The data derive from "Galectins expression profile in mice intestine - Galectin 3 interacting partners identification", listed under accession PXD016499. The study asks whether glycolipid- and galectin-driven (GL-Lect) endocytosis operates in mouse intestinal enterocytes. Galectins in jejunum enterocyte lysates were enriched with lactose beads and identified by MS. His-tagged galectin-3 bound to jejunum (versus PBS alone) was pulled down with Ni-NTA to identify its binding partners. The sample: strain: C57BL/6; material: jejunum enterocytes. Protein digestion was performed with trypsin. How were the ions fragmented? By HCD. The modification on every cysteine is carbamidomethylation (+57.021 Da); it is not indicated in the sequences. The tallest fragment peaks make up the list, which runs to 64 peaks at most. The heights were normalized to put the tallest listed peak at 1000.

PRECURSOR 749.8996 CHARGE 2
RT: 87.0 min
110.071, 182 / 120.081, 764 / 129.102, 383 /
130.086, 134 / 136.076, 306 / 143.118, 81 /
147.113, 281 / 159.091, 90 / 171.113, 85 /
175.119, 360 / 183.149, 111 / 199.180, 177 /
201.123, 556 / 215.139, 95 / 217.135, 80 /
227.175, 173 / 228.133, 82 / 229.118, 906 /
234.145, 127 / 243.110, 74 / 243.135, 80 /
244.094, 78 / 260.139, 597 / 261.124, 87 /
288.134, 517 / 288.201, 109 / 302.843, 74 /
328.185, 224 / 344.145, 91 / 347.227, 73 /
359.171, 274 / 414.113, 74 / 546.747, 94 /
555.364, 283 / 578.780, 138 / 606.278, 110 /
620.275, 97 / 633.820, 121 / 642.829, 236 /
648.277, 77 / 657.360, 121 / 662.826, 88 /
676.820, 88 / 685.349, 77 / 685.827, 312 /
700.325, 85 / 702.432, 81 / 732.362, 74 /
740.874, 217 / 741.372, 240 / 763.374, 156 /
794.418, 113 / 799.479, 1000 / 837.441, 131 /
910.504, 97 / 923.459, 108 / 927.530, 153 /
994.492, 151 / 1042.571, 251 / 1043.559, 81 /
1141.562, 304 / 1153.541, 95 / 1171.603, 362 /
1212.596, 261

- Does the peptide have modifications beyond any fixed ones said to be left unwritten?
  Modifications to report: none.

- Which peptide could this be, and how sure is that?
  DLVEDQPFPGLLR
Reliability: high, 99%

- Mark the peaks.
  175.119 = y1, 288.201 = y2, 555.364 = y5, 702.432 = y6, 799.479 = y7, 927.530 = y8, 1042.571 = y9, 1171.603 = y10, 229.118 = b2, 328.185 = b3, 700.325 = b6, 910.504 = y8-NH3, 201.123 = a2, 741.372 = precursor-NH3++, 143.118 = int GL-CO, 171.113 = int GL, 199.180 = int LL-CO, 227.175 = int LL, 244.094 = int DQ, 344.145 = int VED, 120.081 = F immonium

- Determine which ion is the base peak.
  m/z 799.479, ion y7, the last 7 residues (PFPGLLR), charge 1+.